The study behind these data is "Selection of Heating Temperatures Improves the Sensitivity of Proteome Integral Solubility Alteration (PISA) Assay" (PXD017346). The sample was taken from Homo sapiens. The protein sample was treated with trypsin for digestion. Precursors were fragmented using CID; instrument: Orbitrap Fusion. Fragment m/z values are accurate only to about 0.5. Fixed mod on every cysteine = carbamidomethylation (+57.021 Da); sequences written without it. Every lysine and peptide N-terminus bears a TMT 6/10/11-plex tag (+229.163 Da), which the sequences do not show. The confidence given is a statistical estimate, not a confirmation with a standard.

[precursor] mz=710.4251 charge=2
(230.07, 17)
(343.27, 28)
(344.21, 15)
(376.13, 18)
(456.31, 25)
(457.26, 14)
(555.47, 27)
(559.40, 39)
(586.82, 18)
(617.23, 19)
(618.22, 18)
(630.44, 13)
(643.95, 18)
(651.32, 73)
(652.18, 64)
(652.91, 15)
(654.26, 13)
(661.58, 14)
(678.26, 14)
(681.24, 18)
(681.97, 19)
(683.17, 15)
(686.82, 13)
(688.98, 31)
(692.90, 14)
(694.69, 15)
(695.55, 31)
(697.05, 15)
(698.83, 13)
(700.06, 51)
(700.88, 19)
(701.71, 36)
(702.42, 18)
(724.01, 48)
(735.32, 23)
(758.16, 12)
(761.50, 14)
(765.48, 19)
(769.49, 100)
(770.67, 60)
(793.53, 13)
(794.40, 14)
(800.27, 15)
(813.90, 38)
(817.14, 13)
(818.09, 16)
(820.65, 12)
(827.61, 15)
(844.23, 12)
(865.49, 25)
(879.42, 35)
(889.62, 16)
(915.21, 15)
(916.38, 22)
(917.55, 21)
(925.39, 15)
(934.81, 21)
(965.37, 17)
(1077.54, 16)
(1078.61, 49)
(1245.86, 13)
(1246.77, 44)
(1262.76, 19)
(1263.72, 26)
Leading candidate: ILVVDFLTDR
Certainty: very high, 98%
Mods: only the fixed ones
Molecular formula: C63[13C]4H111N14[15N]O18
Precursor mass error: +1.4 ppm
Matched intensity: 26%
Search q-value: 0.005
Protein match: DNA repair endonuclease XPF (ERCC4, Q92889)
Taxon: Homo sapiens
Observed mass: 1418.836 Da
Residues the ladder does not order: V4-D5, F6-D9
Explained peaks: 651.32 is y5 | 865.49 is y7 | 1077.54 is y9 | 343.27 is b1 | 456.31 is b2 | 555.47 is b3 | 769.49 is b5 | 1245.86 is b9 | 701.71 is parent-18(2+) | 770.67 is b5 iso1